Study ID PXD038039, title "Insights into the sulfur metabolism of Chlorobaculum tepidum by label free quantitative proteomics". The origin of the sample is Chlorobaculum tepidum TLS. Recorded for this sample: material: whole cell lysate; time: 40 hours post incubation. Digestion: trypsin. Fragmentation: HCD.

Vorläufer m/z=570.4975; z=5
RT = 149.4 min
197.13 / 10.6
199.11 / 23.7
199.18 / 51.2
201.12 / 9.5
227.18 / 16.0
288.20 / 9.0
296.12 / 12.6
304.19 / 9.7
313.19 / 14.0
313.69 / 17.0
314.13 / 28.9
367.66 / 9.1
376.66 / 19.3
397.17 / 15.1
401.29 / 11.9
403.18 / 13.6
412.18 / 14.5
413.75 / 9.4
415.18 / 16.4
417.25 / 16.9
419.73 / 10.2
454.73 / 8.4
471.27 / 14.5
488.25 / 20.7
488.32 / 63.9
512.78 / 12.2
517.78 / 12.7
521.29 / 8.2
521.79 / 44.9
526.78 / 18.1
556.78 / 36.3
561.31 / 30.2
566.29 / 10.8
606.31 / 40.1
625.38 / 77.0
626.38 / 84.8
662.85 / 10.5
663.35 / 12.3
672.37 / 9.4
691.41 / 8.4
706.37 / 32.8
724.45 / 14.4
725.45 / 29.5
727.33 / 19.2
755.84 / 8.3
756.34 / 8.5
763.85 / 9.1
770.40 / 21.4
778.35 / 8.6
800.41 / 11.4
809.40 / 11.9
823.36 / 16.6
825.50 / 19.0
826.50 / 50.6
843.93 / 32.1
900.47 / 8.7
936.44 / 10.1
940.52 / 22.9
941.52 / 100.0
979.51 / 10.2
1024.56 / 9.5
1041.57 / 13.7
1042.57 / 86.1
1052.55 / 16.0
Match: LLPVDSEHSAIFQSLVGHRTEDIER
Chance of being right: 90%
Modified residues: none; Elemental formula: C124H198N36O41; Calculated monoisotopic mass: 2847.4515 Da; Mass error: -0.1 ppm; Intensity explained: 21%; Bond coverage: 11 of 24; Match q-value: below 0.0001; Taxon: Chlorobaculum tepidum
Fragment ions:
197.13 / 10.6 [n/a]
199.11 / 23.7 [n/a]
199.18 / 51.2 [a2]
201.12 / 9.5 [n/a]
227.18 / 16.0 [b2]
288.20 / 9.0 [n/a]
296.12 / 12.6 [n/a]
304.19 / 9.7 [n/a]
313.19 / 14.0 [n/a]
313.69 / 17.0 [n/a]
314.13 / 28.9 [n/a]
367.66 / 9.1 [n/a]
376.66 / 19.3 [n/a]
397.17 / 15.1 [n/a]
401.29 / 11.9 [n/a]
403.18 / 13.6 [n/a]
412.18 / 14.5 [n/a]
413.75 / 9.4 [n/a]
415.18 / 16.4 [n/a]
417.25 / 16.9 [y3]
419.73 / 10.2 [n/a]
454.73 / 8.4 [n/a]
471.27 / 14.5 [n/a]
488.25 / 20.7 [n/a]
488.32 / 63.9 [n/a]
512.78 / 12.2 [n/a]
517.78 / 12.7 [n/a]
521.29 / 8.2 [n/a]
521.79 / 44.9 [n/a]
526.78 / 18.1 [n/a]
556.78 / 36.3 [y9^2+]
561.31 / 30.2 [n/a]
566.29 / 10.8 [n/a]
606.31 / 40.1 [y10^2+]
625.38 / 77.0 [n/a]
626.38 / 84.8 [n/a]
662.85 / 10.5 [y11^2+]
663.35 / 12.3 [y11^2+ isotope]
672.37 / 9.4 [n/a]
691.41 / 8.4 [n/a]
706.37 / 32.8 [y12^2+]
724.45 / 14.4 [n/a]
725.45 / 29.5 [n/a]
727.33 / 19.2 [n/a]
755.84 / 8.3 [n/a]
756.34 / 8.5 [n/a]
763.85 / 9.1 [n/a]
770.40 / 21.4 [y13^2+]
778.35 / 8.6 [n/a]
800.41 / 11.4 [n/a]
809.40 / 11.9 [y21^3+]
823.36 / 16.6 [n/a]
825.50 / 19.0 [n/a]
826.50 / 50.6 [n/a]
843.93 / 32.1 [y14^2+]
900.47 / 8.7 [y15^2+]
936.44 / 10.1 [n/a]
940.52 / 22.9 [n/a]
941.52 / 100.0 [n/a]
979.51 / 10.2 [y17^2+]
1024.56 / 9.5 [n/a]
1041.57 / 13.7 [n/a]
1042.57 / 86.1 [n/a]
1052.55 / 16.0 [n/a]